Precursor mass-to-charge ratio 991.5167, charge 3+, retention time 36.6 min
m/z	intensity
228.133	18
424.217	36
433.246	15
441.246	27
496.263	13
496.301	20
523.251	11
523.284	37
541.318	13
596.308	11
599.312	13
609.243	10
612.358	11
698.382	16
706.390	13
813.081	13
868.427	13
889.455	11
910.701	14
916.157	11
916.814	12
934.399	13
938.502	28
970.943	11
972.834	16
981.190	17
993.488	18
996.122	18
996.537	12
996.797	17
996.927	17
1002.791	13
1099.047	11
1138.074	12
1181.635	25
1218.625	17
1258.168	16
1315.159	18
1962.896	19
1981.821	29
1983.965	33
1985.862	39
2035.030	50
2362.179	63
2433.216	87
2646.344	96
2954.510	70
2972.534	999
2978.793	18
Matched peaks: 433.246: y4; 596.308: y5 +Y; 938.502: y9; 1138.074: y21(2+); 2362.179: y22 +S; 2433.216: y23 +A; 2646.344: y25 +NV; 228.133: b3 +GAV; 441.246: b5 +VN; 698.382: b8 +VAS; 2035.030: b20; 1315.159: y25-NH3(2+); 424.217: b5-NH3; 523.284: b6-NH3; 2972.534: p
Proposed peptide: GAVVNVASIEGLQGHHHSQLGTIAYNTAK - 90%
Modifications: none; Formula: C129H206N40O41; Calculated mass: 2971.5264 Da; Explained intensity: 71%; Bonds covered: 9 of 28; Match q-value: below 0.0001; Protein: D-xylose 1-dehydrogenase (CCNA_01345, A0A0H3C943); Position in protein: 143-171; Measured neutral mass: 2971.528 Da; Residues whose order the peaks leave open: G1-V3, I9-L20, G21-A24, N26-K29

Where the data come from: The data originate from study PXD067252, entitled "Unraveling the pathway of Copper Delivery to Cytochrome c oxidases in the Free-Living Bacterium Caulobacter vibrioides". Taxon: Caulobacter vibrioides NA1000. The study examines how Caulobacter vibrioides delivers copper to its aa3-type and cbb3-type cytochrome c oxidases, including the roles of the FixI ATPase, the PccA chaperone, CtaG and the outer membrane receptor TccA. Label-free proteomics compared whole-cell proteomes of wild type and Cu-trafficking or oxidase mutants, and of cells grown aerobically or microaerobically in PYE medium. Sample conditions: strain: NA1000; material: whole cells. The protein sample was treated with trypsin for digestion. Instrument = timsTOF Pro.